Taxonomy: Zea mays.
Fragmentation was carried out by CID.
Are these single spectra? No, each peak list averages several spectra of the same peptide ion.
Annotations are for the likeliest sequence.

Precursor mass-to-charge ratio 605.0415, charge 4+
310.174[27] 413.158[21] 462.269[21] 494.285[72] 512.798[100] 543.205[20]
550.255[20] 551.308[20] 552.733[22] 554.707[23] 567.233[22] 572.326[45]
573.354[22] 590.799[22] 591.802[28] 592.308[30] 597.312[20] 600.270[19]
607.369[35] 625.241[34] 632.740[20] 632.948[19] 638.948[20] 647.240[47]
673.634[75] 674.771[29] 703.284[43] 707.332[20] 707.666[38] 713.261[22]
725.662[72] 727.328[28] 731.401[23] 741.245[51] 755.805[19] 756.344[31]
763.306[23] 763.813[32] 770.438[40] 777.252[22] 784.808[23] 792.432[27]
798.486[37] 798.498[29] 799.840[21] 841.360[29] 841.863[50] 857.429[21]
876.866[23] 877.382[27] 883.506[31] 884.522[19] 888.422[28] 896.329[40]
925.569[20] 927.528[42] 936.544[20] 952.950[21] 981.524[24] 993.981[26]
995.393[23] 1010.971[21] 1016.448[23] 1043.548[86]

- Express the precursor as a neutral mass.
  First m/z − 1.00728, then × 4: 2416.137 Da.

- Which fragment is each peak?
  310.17 (y2), 494.29 (y4), 607.37 (y5), 770.44 (y6), 883.51 (y7), 1043.55 (y8), 590.80 (y9(2+)), 888.42 (y14(2+)), 952.95 (y15(2+)), 673.63 (y16(3+)), 725.66 (y18(3+)), 877.38 (b8-NH3), 550.26 (internal-C[Carbamidomethyl]LYL), 884.52 (y7 isotope)

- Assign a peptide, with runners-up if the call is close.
  ELGVNEDHEDVHC[Carbamidomethyl]LYLAIYK
Match probability: 99%